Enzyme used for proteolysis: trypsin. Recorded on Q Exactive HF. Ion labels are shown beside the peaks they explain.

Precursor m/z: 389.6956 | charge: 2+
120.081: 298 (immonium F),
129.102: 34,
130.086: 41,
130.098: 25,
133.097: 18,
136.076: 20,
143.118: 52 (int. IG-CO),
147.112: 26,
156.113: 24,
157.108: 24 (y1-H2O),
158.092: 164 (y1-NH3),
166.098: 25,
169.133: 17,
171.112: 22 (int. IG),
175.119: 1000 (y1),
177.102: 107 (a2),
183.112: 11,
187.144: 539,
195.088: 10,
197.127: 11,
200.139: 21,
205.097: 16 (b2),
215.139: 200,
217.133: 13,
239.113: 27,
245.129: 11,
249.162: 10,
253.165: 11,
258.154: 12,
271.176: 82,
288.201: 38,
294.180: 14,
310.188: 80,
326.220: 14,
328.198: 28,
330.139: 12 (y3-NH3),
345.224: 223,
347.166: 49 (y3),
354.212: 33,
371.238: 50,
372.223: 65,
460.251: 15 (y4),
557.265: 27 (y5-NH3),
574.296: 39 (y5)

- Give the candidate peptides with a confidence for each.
  GFNIGDR (95%)

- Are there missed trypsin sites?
  No missed cleavages.

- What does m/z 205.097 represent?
  At m/z 205.097 the ion is b2, which denotes the first 2 residues (GF), charge 1+.